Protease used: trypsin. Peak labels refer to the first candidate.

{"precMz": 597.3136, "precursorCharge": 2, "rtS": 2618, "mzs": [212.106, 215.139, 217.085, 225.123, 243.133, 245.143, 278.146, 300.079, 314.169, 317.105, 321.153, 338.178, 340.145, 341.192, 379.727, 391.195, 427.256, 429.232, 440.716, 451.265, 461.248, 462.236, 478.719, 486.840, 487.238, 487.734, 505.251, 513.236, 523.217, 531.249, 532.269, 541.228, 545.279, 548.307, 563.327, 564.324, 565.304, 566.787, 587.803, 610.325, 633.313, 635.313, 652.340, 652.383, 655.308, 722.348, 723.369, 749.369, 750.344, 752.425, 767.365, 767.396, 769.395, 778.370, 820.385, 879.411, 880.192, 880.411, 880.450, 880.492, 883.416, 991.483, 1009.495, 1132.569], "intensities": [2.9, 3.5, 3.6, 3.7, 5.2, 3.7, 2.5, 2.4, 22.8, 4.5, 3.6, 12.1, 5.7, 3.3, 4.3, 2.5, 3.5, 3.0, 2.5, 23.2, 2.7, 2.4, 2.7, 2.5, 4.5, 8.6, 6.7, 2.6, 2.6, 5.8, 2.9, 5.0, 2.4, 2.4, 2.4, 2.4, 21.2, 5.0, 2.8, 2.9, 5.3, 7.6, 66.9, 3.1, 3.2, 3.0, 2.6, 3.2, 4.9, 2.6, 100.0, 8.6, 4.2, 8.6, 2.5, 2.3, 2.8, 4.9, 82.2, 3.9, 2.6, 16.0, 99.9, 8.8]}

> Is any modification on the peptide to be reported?
The answer is no.

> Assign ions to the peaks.
338.178 -> y2 +YR; 451.265 -> y3 +L; 565.304 -> y4 +N; 652.340 -> y5 +S; 767.365 -> y6 +D; 880.450 -> y7 +L; 1009.495 -> y8 +E; 505.251 -> y8++; 314.169 -> b3 +ALE; 427.256 -> b4 +L; 321.153 -> y2-NH3; 635.313 -> y5-NH3; 750.344 -> y6-NH3; 991.483 -> y8-H2O; 215.139 -> internal LE-CO; 225.123 -> internal LE-H2O; 243.133 -> internal LE; 391.195 -> internal NLY

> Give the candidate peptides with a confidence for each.
ALELDSNLYR
ID confidence: 0.99
Next best: none found

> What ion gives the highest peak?
Peak m/z 767.365 -> y6: the last 6 residues (DSNLYR), charge 1+.

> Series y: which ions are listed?
y2, y3, y4, y5, y6, y7 and y8.

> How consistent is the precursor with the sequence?
The mass error is +3.2 ppm, as the calculated m/z is 597.3117.